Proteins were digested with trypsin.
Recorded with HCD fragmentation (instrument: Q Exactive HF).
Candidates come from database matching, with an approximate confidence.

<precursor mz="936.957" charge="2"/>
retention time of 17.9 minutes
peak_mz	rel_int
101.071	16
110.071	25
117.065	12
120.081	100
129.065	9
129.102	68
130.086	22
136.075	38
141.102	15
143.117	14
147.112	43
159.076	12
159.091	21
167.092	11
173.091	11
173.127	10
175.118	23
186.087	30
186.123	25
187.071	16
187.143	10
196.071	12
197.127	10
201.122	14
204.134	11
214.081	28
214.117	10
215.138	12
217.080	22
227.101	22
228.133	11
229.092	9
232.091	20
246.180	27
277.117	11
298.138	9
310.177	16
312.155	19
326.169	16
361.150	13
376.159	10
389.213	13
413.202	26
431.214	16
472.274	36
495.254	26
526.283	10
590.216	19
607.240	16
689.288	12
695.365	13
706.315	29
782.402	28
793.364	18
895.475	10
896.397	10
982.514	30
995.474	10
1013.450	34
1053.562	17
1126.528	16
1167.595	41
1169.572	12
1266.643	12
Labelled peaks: 117.065 is a1, 120.081 is imm F, 129.102 is y1-H2O, 130.086 is y1-NH3, 136.075 is imm Y, 147.112 is y1, 159.076 is int AS, 173.127 is int SI-CO, 186.087 is int NA, 186.123 is int NV-CO, 201.122 is int SI, 214.081 is b2-H2O, 214.117 is int NV, 228.133 is int IN, 229.092 is int NN, 232.091 is b2, 310.177 is y2, 361.150 is b3-H2O, 376.159 is int FNN, 495.254 is y4, 590.216 is b5-NH3, 607.240 is b5, 689.288 is b6-NH3, 695.365 is y6, 706.315 is b6, 782.402 is y7, 895.475 is y8, 982.514 is y9, 1053.562 is y10, 1167.595 is y11
Matches:
- [Carbamidomethyl]-SSFNNVNASISSINAYK, 65%
- another sequence or form, 35%
Precursor neutral mass: 1871.899 Da